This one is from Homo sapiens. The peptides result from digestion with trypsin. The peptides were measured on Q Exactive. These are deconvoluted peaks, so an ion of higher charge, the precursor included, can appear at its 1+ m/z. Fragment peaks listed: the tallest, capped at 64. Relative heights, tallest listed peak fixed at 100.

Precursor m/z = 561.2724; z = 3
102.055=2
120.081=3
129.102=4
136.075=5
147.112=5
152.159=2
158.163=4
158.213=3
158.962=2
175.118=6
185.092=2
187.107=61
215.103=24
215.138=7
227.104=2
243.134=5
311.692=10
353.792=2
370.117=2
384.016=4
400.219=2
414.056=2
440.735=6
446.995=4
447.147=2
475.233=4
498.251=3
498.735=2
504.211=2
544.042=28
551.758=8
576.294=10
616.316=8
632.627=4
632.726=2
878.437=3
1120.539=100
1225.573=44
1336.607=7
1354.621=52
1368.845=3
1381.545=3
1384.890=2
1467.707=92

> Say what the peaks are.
[(102.055, "imm E"), (175.118, "y1"), (187.107, "a2"), (215.103, "b2"), (215.138, "internal LE-CO"), (227.104, "internal EP"), (243.134, "internal LE"), (311.692, "y5(2+)"), (440.735, "y7(2+)"), (498.251, "y8(2+)"), (1225.573, "y10"), (1336.607, "y11-H2O"), (1354.621, "y11"), (1467.707, "y12")]

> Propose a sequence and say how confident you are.
DVLETEDEEPPPRR [very high, 99%]

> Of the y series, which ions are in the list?
y1, y5, y7, y8, y10, y11 and y12.

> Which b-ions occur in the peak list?
b2.

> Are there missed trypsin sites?
Yes; the enzyme missed 1, after R13.